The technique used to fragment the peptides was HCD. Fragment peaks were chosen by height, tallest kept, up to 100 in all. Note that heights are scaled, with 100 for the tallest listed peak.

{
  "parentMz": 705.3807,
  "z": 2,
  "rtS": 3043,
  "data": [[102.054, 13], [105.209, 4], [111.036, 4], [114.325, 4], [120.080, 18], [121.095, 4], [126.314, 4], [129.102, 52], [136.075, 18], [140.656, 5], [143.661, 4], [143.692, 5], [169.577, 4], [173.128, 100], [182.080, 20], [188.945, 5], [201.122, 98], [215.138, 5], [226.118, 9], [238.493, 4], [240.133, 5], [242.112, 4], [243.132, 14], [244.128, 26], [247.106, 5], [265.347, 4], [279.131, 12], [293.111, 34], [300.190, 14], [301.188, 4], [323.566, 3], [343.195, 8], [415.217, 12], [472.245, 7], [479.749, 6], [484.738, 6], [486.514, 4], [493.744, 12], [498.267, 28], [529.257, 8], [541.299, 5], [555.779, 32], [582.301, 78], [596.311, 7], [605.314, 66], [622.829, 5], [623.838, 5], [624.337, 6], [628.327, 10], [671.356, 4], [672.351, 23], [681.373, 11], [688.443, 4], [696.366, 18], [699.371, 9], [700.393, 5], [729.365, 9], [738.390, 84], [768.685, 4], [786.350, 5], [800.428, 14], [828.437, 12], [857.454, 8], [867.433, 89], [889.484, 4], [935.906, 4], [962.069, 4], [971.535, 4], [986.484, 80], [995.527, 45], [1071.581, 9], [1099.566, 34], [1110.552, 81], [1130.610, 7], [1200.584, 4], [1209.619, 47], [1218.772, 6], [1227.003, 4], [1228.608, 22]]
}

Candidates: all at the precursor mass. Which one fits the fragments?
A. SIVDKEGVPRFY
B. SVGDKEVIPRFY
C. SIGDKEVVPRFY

The answer is SIVDKEGVPRFY, option A. Count the b and y ions that match: 17 for A, 5 for B and 9 for C.

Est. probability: 90%
What each peak is: 102.05 = Imm-E; 120.08 = Imm-F; 136.08 = Imm-Y; 173.13 = a2; 182.08 = y1; 201.12 = b2; 244.13 = DK internal; 300.19 = b3; 343.20 = VDK internal; 415.22 = b4; 498.27 = y8 2+; 541.30 = b10 2+; 555.78 = y9 2+; 582.30 = y4; 596.31 = y10-H2O 2+; 605.31 = y10 2+; 672.35 = b6; 681.37 = y5; 696.37 = prec-H2O 2+; 738.39 = y6; 828.44 = b8; 867.43 = y7; 995.53 = y8; 1110.55 = y9; 1209.62 = y10